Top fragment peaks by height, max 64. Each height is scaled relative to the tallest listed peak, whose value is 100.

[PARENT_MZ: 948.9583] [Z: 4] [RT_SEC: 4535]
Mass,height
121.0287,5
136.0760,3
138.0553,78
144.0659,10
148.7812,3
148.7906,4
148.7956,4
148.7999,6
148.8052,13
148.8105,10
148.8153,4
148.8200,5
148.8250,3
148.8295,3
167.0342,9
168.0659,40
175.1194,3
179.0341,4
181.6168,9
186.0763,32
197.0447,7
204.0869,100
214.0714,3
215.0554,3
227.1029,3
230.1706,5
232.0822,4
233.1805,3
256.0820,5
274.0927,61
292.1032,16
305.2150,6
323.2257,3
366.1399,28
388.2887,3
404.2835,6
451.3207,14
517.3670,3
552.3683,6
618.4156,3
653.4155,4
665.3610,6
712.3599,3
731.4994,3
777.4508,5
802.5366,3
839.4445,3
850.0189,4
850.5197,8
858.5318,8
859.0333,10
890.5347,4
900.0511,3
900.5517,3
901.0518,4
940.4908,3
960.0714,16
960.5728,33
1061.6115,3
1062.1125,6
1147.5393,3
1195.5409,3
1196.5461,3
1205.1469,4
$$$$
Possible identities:
#1 [TMTpro]-VLTLAN[Glycan:HexNAc4Hex6NeuAc1]FTTK[TMTpro] with an M+1 precursor	very likely, 90%
Mods: a TMTpro tag on the N-terminus, an N-glycan of composition HexNAc4Hex6NeuAc1 on N6 and a TMTpro tag on K10; Theoretical neutral mass: 3790.7777 Da; Explained intensity: 72%; Bond coverage: 8 of 9; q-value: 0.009; From protein: Thy-1 membrane glycoprotein (Thy1, P01831); Residues: 89-98; Species: Mus musculus; Order not fixed by the main ion series: N6-F7
Peak assignments:
451.32,y1
552.37,y2
653.42,y3
404.28,b1
517.37,b2
618.42,b3
731.50,b4
802.54,b5
138.06,HexNAc fragment
144.07,HexNAc fragment
168.07,HexNAc-2H2O
186.08,HexNAc-H2O
204.09,HexNAc
274.09,NeuAc-H2O
292.10,NeuAc
366.14,HexHexNAc
858.53,Y0 2+
960.07,Y1 2+
1061.61,Y2 2+
305.22,cleaved tag
859.03,Y0 2+ iso1
960.57,Y1 2+ iso1
1062.11,Y2 2+ iso1

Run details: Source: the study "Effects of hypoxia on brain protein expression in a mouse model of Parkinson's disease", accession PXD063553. The sample under study is from Mus musculus. Proteins were proteolysed with trypsin. Fragment ions were generated by HCD.